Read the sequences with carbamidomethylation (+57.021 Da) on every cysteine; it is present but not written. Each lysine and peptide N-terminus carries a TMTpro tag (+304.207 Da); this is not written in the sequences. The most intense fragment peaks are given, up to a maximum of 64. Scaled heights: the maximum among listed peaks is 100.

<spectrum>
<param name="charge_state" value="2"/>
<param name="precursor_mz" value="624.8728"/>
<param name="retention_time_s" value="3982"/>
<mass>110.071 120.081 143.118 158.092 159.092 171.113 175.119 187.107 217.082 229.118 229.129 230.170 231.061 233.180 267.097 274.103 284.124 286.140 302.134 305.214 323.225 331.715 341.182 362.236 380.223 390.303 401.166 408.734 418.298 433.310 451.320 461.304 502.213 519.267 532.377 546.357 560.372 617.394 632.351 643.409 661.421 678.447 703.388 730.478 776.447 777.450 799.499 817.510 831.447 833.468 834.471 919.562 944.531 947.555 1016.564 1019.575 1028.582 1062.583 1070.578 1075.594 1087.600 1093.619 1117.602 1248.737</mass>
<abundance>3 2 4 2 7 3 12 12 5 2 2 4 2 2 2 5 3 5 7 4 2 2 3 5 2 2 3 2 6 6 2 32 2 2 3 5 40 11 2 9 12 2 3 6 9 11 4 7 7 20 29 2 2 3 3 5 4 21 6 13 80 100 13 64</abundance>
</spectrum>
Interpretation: LQAISWAR
How sure: 90%
PTMs: only the fixed ones
Error: -0.0 ppm
Taxon: Rattus norvegicus
Order taken from the database: W6-A7
Peak labels:
y1-NH3	158.092
Imm-W	159.092
y1	175.119
y2-NH3	229.129
whole tag	305.214
a1	390.303
b1	418.298
y4	519.267
b2	546.357
b3	617.394
y5	632.351
y6	703.388
b4	730.478
b5-H2O	799.499
b5	817.510
y7	831.447
p	1248.737

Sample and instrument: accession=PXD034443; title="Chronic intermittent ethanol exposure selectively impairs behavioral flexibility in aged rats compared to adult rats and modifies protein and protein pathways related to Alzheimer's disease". Sample source (organism): Rattus norvegicus. Sample details: material: hippocampus; time: young adult (8 weeks old at start); tmt mix: ethanol gavage and water gavage rats; fraction: 17. The peptides result from digestion with trypsin. The data come from Q Exactive HF.